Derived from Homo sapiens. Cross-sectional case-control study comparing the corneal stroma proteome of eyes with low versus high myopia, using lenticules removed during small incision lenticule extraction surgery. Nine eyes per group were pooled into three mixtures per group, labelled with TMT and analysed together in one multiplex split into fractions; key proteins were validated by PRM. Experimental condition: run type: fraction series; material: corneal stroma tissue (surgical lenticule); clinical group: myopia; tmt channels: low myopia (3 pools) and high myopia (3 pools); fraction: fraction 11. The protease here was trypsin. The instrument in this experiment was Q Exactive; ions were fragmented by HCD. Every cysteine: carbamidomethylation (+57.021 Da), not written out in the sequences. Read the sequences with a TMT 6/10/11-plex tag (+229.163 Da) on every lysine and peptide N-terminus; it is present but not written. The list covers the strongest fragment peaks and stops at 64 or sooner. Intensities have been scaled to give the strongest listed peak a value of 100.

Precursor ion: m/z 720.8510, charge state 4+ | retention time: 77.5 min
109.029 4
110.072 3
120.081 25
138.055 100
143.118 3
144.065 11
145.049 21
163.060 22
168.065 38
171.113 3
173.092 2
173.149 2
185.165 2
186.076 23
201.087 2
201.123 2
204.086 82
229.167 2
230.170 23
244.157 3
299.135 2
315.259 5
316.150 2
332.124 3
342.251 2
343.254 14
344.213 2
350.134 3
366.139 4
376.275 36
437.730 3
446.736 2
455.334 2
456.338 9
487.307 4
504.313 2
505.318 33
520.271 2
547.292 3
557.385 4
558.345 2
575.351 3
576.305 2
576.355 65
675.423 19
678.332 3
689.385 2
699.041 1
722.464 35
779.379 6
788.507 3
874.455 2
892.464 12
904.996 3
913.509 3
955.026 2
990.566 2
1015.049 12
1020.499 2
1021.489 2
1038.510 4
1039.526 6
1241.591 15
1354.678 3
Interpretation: N[+1054.3700]MTLFSDLVAEK
Estimated probability: 90%
Modified residues: an N-glycan of composition HexNAc2Hex4 on N1 | Elemental formula: C116[13C]8H204N18[15N]2O54S | Calculated mass: 2879.3762 Da | Cleavages seen: 9 of 11 | Taxon: Homo sapiens | Precursor neutral mass: 2879.375 Da | Order taken from the database: M2-T3, S6-D7
Peak assignments: 138.055 = ox HexNAc fragment, 204.086 = ox HexNAc, 576.355 = y3, 168.065 = ox HexNAc-2H2O, 376.275 = y1, 505.318 = y2, 120.081 = immonium F, 230.170 = intact tag, 186.076 = ox HexNAc-H2O, 675.423 = y4, 1015.049 = Y1(2+), 144.065 = ox HexNAc fragment, 366.139 = ox HexHexNAc, 1038.510 = b7, 487.307 = y2-H2O, 332.124 = internal FSD-H2O, 788.507 = y5, 350.134 = internal FSD, 913.509 = Y0(2+), 143.118 = internal VA-CO, 171.113 = internal VA, 244.157 = y2-H2O(2+), 990.566 = y7, 1021.489 = b7-NH3, 576.305 = b3, 558.345 = y3-H2O, 173.092 = internal AE-CO, 344.213 = b1, 316.150 = internal SDL, 689.385 = b4, 1020.499 = b7-H2O, 201.087 = internal AE